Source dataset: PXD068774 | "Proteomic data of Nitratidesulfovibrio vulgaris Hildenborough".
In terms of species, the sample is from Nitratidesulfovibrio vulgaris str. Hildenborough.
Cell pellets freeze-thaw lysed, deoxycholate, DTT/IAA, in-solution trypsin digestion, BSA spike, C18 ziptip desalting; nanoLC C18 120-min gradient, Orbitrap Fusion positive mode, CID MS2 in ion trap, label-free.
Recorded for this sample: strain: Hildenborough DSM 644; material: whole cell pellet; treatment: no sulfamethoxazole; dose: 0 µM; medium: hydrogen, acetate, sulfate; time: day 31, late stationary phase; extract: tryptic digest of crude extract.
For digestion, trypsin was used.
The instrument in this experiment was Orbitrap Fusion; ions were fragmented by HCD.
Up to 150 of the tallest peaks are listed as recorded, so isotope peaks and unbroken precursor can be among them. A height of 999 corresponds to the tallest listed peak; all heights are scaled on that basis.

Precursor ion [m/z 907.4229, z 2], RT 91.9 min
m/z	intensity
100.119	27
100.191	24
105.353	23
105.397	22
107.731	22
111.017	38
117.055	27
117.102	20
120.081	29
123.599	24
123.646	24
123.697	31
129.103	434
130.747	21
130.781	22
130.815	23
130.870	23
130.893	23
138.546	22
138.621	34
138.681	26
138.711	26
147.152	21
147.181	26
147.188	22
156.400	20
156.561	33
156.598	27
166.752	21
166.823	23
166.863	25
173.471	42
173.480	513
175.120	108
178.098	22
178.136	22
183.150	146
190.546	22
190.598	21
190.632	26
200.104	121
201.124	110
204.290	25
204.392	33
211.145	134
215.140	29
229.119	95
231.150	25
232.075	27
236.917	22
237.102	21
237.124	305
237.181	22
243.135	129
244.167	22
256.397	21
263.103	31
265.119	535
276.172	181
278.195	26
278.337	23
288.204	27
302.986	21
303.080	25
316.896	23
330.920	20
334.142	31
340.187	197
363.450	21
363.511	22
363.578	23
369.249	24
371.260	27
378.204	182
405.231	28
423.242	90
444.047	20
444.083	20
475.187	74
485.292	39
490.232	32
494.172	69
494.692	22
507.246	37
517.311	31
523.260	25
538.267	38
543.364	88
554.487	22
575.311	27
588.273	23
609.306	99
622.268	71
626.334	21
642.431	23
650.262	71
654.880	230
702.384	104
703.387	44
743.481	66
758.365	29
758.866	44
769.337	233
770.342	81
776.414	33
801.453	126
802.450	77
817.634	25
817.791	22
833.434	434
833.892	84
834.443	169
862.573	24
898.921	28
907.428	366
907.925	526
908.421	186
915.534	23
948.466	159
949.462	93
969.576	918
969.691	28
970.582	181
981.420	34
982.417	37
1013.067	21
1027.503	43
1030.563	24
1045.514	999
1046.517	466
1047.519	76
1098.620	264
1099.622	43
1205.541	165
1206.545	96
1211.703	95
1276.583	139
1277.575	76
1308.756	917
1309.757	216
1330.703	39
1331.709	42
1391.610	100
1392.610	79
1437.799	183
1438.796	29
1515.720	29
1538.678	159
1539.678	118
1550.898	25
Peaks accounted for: 120.081: Imm-F | 175.120: y1 | 276.172: b2 | 334.142: int(FDA) | 405.231: b3-H2O | 423.242: b3 | 494.172: int(FDAC[Carbamidomethyl]) | 517.311: y5 | 523.260: y10++ | 538.267: b4 | 609.306: b5 | 769.337: b6 | 770.342: b6 iso1 | 776.414: y7 | 833.434: y8 | 833.892: y15++ | 834.443: y8 iso1 | 898.921: prec-NH3++ | 907.428: prec++ | 907.925: prec++ iso1 | 908.421: prec++ iso2 | 948.466: y9 | 949.462: y9 iso1 | 981.420: b8 | 982.417: b8 iso1 | 1027.503: y10-H2O | 1045.514: y10 | 1046.517: y10 iso1 | 1047.519: y10 iso2 | 1205.541: y11 | 1206.545: y11 iso1 | 1276.583: y12 | 1391.610: y13 | 1392.610: y13 iso1 | 1538.678: y14 | 1539.678: y14 iso1
ID: FKFDAC[Carbamidomethyl]PN[Deamidated]GC[Carbamidomethyl]VASIAR
Posterior probability: 0.99
Close rivals: -
Calculated mass: 1812.8287 Da
Error: +1.4 ppm
Matched intensity: 39%
Bond coverage: 11 of 15
Protein: Sulfite reductase, dissimilatory-type subunit alpha (dsvA, P45574)
Protein's organism: Nitratidesulfovibrio vulgaris
Measured neutral mass: 1812.831 Da